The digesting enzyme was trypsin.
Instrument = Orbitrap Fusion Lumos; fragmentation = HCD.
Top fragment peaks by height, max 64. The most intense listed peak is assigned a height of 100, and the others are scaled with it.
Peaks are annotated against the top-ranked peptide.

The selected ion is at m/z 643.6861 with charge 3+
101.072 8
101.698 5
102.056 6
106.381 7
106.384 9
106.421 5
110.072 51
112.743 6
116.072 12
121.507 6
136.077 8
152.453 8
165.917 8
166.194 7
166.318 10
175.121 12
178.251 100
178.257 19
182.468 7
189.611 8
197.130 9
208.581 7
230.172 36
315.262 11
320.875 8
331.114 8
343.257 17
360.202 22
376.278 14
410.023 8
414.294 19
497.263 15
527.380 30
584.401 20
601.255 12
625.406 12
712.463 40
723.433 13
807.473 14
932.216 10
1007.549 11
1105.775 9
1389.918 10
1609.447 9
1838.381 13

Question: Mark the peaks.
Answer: 175.121 y1; 360.202 y3; 497.263 y4; 723.433 y6; 343.257 b1; 414.294 b2; 527.380 b3; 584.401 b4; 712.463 b5; 315.262 a1; 101.072 imm Q; 102.056 imm E; 110.072 imm H; 230.172 cleaved tag

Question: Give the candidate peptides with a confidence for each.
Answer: [TMT6plex]-IALGQM[Oxidation]AEM[Oxidation]LLHGQR
P(correct): 0.99
Competing matches: nothing close